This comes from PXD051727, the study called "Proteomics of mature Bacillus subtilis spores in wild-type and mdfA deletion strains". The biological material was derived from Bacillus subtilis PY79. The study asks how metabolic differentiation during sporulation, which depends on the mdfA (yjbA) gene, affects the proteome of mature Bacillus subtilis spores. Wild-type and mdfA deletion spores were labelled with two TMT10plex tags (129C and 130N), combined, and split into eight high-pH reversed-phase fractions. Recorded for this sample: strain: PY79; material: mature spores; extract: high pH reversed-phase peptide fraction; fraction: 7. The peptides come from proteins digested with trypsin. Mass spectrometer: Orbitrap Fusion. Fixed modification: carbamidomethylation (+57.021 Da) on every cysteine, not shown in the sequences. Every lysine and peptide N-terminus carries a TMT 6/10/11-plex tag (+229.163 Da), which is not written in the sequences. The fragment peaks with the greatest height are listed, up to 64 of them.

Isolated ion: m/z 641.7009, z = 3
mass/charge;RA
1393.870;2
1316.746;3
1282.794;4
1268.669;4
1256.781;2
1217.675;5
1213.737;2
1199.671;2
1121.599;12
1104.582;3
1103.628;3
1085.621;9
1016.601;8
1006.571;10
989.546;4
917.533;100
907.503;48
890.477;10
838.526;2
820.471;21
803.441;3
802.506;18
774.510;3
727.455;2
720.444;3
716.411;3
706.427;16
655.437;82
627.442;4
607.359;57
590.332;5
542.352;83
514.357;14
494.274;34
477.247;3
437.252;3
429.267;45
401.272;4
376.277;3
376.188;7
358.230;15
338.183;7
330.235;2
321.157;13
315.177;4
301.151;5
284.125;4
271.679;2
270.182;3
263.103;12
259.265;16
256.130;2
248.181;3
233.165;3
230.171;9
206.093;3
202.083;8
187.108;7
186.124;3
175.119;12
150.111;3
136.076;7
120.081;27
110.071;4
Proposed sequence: QAILFDVSNVLGVYR [99%]
Modified residues: only the fixed ones | Molecular formula: C86[13C]4H144N21[15N]O24 | Share of listed intensity explained: 92% | Bond coverage: 14 of 14 | Protein match: Uncharacterized protein YphB (yphB, P50742) | Protein's organism: Bacillus subtilis | Measured neutral mass: 1922.081 Da
Ion assignments: 175.119 [y_1] | 338.183 [y_2] | 437.252 [y_3] | 494.274 [y_4] | 607.359 [y_5] | 706.427 [y_6] | 820.471 [y_7] | 907.503 [y_8] | 1006.571 [y_9] | 1121.599 [y_10] | 1268.669 [y_11] | 358.230 [b_1] | 429.267 [b_2] | 542.352 [b_3] | 655.437 [b_4] | 802.506 [b_5] | 917.533 [b_6] | 1016.601 [b_7] | 1103.628 [b_8] | 1217.675 [b_9] | 1316.746 [b_10] | 321.157 [y_2-NH3] | 477.247 [y_4-NH3] | 590.332 [y_5-NH3] | 803.441 [y_7-NH3] | 890.477 [y_8-NH3] | 989.546 [y_9-NH3] | 1104.582 [y_10-NH3] | 1085.621 [b_8-H2O] | 1199.671 [b_9-H2O] | 330.235 [a_1] | 401.272 [a_2] | 514.357 [a_3] | 627.442 [a_4] | 774.510 [a_5] | 187.108 [int. VS] | 202.083 [int. SN] | 263.103 [int. FD] | 270.182 [int. VLG] | 301.151 [int. VSN] | 376.188 [int. LFD] | 120.081 [Imm-F] | 136.076 [Imm-Y] | 230.171 [whole tag]